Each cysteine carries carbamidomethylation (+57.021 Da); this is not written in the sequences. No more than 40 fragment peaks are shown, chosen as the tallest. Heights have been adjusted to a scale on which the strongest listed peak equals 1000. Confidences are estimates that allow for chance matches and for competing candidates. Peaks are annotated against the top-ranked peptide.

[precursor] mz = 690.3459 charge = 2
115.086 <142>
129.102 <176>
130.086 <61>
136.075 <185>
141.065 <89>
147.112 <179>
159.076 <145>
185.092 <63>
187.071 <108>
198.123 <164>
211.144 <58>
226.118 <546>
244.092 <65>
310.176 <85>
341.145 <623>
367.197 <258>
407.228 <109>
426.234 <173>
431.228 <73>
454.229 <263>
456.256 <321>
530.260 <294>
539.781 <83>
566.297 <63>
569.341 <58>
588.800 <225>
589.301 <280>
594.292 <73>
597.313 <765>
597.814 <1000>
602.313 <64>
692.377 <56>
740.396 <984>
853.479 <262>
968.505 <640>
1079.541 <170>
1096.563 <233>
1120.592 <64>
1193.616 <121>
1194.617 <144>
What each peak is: 147.112 y1 +K, 310.176 y2 +Y, 367.197 y3 +G, 530.260 y4 +Y, 740.396 y6 +PI, 853.479 y7 +I, 968.505 y8 +D, 1096.563 y9 +Q, 1193.616 y10 +P, 597.313 y10^2+, 187.071 b2 +GE, 129.102 y1-H2O, 130.086 y1-NH3, 1079.541 y9-NH3, 539.781 y9-H2O^2+, 588.800 y10-NH3^2+, 159.076 a2, 198.123 int. PQ-CO, 211.144 int. IP, 226.118 int. PQ, 244.092 int. QD, 341.145 int. PQD, 431.228 int. PIYG, 454.229 int. PQDI, 594.292 int. PIYGY, 136.075 Y immonium, 589.301 y10-NH3^2+ iso1, 597.814 y10^2+ iso1, 1194.617 y10 iso1
Putative IDs:
1. GEPQDIPIYGYK - low, 50%
2. GEPQDLPIYGYK - low, 50%
Leucine and isoleucine cannot be told apart here.
Measured neutral mass: 1378.677 Da

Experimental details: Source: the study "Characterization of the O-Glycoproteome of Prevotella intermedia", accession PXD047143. Taxon: Prevotella intermedia ATCC 25611 = DSM 20706. The digestion used trypsin. Instrument = Orbitrap Fusion Lumos.